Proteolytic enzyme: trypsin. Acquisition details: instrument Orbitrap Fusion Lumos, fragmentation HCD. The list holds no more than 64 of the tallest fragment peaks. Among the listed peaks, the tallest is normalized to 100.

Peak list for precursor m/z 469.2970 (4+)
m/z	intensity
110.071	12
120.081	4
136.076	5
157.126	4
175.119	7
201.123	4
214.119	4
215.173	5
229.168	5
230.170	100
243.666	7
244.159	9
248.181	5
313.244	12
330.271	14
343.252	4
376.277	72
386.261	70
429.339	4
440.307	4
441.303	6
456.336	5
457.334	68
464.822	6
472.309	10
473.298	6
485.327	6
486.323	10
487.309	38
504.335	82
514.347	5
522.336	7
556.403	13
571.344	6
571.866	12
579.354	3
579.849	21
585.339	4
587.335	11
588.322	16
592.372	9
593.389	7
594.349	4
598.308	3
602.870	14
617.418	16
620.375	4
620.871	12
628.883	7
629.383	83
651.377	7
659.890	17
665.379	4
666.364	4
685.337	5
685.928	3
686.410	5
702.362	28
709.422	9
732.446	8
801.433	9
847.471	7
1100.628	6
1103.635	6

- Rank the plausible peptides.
  VK(+229.16)VNK(+229.16)DDIQK(+229.16) - almost certain, 99%

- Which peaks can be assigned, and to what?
  cleaved tag at 230.170, b7^2+ at 629.383, y2 at 504.335, y1 at 376.277, b2 at 457.334, y2-17 at 487.309, internal NK(+229.16)DD at 702.362, y7^2+ at 659.890, internal K(+229.16)DD at 588.322, y3 at 617.418, y6^2+ at 602.870, b3 at 556.403, b7-17^2+ at 620.871, b6^2+ at 571.866, internal NK(+229.16)D at 587.335, y2-18 at 486.323, internal NK(+229.16) at 472.309, y8^2+ at 709.422, y9^3+ at 592.372, y2-17^2+ at 244.159, y4 at 732.446, y5 at 847.471, y7-17^2+ at 651.377, b2^2+ at 229.168, b7-18^2+ at 620.375, a2 at 429.339, internal VN at 214.119, b2-17 at 440.307, b8^2+ at 685.928

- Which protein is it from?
  Myosin-9 (MYH9, P35579), residues 65 to 74.

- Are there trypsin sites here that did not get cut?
  missed=2; after K2 and K5.

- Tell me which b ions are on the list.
  b2, b3, b6, b7 and b8.

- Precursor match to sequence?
  That is an error of -0.9 ppm, since the calculated m/z is 469.2974.